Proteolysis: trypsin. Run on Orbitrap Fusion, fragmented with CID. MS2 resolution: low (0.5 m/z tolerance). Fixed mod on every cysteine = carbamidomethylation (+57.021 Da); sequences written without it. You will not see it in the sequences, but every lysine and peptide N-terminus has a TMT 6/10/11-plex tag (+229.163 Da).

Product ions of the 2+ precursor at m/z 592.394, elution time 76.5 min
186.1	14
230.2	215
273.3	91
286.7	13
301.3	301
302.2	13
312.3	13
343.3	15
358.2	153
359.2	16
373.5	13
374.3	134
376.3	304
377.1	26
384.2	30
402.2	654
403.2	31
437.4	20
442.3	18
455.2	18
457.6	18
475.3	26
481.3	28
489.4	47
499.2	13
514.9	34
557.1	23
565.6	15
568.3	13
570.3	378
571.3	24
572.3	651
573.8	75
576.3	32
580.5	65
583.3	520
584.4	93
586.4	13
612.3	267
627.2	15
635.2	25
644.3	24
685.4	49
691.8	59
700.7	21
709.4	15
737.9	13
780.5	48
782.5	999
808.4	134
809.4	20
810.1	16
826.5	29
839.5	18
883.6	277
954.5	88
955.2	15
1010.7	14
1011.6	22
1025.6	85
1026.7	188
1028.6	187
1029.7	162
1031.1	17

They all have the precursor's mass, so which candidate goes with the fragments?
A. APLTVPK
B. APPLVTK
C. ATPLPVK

C.

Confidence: almost certain, 99%
Identified fragments: 376.3: y1 +K, 475.3: y2 +V, 572.3: y3 +P, 685.4: y4 +L, 782.5: y5 +P, 883.6: y6 +T, 301.3: b1 +A, 402.2: b2 +T, 612.3: b4 +PL, 709.4: b5 +P, 808.4: b6 +V, 358.2: y1-H2O, 384.2: b2-H2O, 481.3: b3-H2O, 273.3: a1, 374.3: a2, 780.5: a6, 583.3: parent-H2O^2, 377.1: y1 iso1, 403.2: b2 iso1, 809.4: b6 iso1